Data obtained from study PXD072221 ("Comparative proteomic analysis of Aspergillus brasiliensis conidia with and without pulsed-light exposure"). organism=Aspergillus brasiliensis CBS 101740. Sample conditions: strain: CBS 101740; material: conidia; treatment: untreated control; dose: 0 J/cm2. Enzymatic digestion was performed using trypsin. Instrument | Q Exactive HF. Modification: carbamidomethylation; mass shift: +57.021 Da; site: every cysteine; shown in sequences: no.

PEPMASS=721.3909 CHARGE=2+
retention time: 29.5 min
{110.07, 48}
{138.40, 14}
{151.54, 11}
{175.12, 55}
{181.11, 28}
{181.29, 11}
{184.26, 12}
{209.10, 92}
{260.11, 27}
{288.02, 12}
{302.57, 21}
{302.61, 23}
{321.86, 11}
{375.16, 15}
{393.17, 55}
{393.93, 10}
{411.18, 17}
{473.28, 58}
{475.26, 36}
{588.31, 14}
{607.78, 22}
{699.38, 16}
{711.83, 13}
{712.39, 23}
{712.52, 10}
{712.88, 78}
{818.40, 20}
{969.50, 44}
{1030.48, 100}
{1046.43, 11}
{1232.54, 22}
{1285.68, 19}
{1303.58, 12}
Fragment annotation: 175.12 [y(1)], 473.28 [y(4)], 588.31 [y(5)], 1285.68 [y(12)], 969.50 [b(9)], 712.39 [parent-H2O²⁺], 712.88 [parent-NH3²⁺]
Proposed peptide: RTGPSLLEDQVAR (confidence 90%)
Formula: C60H104N20O21 | Mass error: -0.9 ppm | Intensity explained: 30% | Bonds covered: 4 of 12 | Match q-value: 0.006 | Protein: Catalase (ASPBRDRAFT_130627, A0A1L9UD77) | Residues: 64-76 | Neutral mass: 1440.767 Da | Order taken from the database: T2-E8, Q10-A12